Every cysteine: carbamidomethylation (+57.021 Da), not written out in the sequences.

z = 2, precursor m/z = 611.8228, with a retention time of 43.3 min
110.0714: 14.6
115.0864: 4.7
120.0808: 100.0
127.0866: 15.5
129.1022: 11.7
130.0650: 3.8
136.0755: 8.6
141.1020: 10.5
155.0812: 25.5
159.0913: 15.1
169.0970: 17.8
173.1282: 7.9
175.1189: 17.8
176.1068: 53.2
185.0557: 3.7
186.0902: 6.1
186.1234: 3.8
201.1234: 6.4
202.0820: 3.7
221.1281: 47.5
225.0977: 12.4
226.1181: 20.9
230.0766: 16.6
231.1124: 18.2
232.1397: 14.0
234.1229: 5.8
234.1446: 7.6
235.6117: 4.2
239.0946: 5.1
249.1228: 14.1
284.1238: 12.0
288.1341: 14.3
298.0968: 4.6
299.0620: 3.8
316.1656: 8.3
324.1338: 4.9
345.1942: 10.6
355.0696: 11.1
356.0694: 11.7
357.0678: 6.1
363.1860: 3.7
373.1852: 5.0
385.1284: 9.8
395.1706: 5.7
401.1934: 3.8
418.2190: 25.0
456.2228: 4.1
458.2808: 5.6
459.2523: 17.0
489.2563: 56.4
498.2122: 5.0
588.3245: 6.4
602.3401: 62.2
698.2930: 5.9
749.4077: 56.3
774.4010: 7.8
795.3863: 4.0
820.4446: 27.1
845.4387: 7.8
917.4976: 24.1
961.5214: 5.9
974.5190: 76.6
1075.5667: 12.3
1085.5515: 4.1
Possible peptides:
  FTGPAFLAWGR (confidence 0.99)
PTMs: none | Monoisotopic mass: 1221.6295 Da | Precursor error: +1.3 ppm | Intensity explained: 69% | Bond coverage: 10 of 10 | Residues the ladder does not order: none
Peak annotations:
110.0714: 14.6 [?]
115.0864: 4.7 [?]
120.0808: 100.0 [F immonium]
127.0866: 15.5 [int(GP-28)]
129.1022: 11.7 [?]
130.0650: 3.8 [?]
136.0755: 8.6 [?]
141.1020: 10.5 [int(PA-28)]
155.0812: 25.5 [int(GP)]
159.0913: 15.1 [W immonium]
169.0970: 17.8 [int(PA)]
173.1282: 7.9 [?]
175.1189: 17.8 [y1]
176.1068: 53.2 [?]
185.0557: 3.7 [?]
186.0902: 6.1 [?]
186.1234: 3.8 [?]
201.1234: 6.4 [?]
202.0820: 3.7 [?]
221.1281: 47.5 [a2]
225.0977: 12.4 [?]
226.1181: 20.9 [int(GPA)]
230.0766: 16.6 [?]
231.1124: 18.2 [b2-18]
232.1397: 14.0 [y2]
234.1229: 5.8 [?]
234.1446: 7.6 [?]
235.6117: 4.2 [?]
239.0946: 5.1 [?]
249.1228: 14.1 [b2]
284.1238: 12.0 [?]
288.1341: 14.3 [b3-18]
298.0968: 4.6 [?]
299.0620: 3.8 [?]
316.1656: 8.3 [int(PAF)]
324.1338: 4.9 [?]
345.1942: 10.6 [?]
355.0696: 11.1 [?]
356.0694: 11.7 [?]
357.0678: 6.1 [?]
363.1860: 3.7 [?]
373.1852: 5.0 [int(GPAF)]
385.1284: 9.8 [?]
395.1706: 5.7 [?]
401.1934: 3.8 [y3-17]
418.2190: 25.0 [y3]
456.2228: 4.1 [b5-18]
458.2808: 5.6 [?]
459.2523: 17.0 [y8^2]
489.2563: 56.4 [y4]
498.2122: 5.0 [?]
588.3245: 6.4 [?]
602.3401: 62.2 [y5]
698.2930: 5.9 [?]
749.4077: 56.3 [y6]
774.4010: 7.8 [?]
795.3863: 4.0 [?]
820.4446: 27.1 [y7]
845.4387: 7.8 [?]
917.4976: 24.1 [y8]
961.5214: 5.9 [?]
974.5190: 76.6 [y9]
1075.5667: 12.3 [y10]
1085.5515: 4.1 [?]

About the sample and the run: Sample source (organism): Homo sapiens. How were the ions fragmented? By HCD.